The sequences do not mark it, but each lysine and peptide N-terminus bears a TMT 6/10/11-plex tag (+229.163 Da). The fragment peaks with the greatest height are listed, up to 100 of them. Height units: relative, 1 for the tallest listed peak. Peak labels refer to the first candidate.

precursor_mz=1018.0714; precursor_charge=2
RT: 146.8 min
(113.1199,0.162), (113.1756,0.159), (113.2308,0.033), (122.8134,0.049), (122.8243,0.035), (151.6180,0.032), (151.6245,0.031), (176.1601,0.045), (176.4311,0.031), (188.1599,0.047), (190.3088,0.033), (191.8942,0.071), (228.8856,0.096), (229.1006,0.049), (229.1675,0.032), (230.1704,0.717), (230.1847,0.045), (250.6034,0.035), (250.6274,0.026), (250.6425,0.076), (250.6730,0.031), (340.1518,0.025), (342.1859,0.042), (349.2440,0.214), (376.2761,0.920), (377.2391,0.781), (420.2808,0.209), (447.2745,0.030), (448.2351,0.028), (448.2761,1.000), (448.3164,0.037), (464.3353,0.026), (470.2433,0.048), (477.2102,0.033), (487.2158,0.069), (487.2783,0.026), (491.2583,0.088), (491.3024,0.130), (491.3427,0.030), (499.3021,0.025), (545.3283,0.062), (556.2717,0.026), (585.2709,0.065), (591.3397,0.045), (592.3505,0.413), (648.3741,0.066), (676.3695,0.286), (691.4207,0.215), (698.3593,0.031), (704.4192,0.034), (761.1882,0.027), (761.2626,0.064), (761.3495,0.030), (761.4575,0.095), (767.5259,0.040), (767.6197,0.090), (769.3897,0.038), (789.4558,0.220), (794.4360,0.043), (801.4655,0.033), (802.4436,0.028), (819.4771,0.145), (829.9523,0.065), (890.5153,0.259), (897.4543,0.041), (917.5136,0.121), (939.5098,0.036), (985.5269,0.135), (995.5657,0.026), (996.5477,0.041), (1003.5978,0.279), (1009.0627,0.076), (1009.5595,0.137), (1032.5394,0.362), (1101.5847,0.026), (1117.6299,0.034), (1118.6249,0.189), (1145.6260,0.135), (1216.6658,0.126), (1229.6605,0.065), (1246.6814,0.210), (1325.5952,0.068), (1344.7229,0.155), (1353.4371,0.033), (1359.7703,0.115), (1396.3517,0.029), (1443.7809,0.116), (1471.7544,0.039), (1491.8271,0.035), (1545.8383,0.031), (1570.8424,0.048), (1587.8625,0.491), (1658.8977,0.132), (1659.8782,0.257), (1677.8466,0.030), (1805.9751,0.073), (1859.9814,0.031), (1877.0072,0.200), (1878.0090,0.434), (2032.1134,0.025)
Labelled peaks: int(PM) (229.1006) | whole tag (230.1704) | int(PMI) (342.1859) | a1 (349.2440) | y1 (376.2761) | b1 (377.2391) | a2 (420.2808) | b2 (448.2761) | int(PMIQ) (470.2433) | y2 (491.3024) | b3 (545.3283) | int(PMIQD) (585.2709) | y3 (592.3505) | a4 (648.3741) | b4 (676.3695) | y4 (691.4207) | int(PMIQDL) (698.3593) | a5 (761.4575) | b5 (789.4558) | y12(2+) (794.4360) | y5-H2O (801.4655) | y5-NH3 (802.4436) | y5 (819.4771) | y13(2+) (829.9523) | y6 (890.5153) | b6 (917.5136) | y7 (1003.5978) | parent-H2O(2+) (1009.0627) | parent-NH3(2+) (1009.5595) | b7 (1032.5394) | a8 (1117.6299) | y8 (1118.6249) | b8 (1145.6260) | b9 (1216.6658) | y9-NH3 (1229.6605) | y9 (1246.6814) | b10 (1344.7229) | y10 (1359.7703) | b11 (1443.7809) | y12-NH3 (1570.8424) | y12 (1587.8625) | y13 (1658.8977)
Possible peptides:
1) FAPMIQDLAQVTDK	0.99
PTMs: only the fixed ones; Elemental formula: C86[13C]8H153N19[15N]2O26S; Calculated mass: 2034.1225 Da; Bond coverage: 13 of 13; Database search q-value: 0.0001; Precursor neutral mass: 2034.128 Da; Stretches of unproven order: none

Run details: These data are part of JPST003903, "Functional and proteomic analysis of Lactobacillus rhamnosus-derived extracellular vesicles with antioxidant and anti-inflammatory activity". Sample organism: Lacticaseibacillus rhamnosus. Sample conditions: strain: BS-Pro-8 (KCTC 15876BP); material: bacterial vesicles (extracellular vesicles and cell-derived vesicles, pooled); method: TMT 6-plex, nano-LC C18, Orbitrap Exploris 480; tmt channels: extracellular vesicles and cell-derived vesicles. Protease used: trypsin. The experiment used HCD for fragmentation.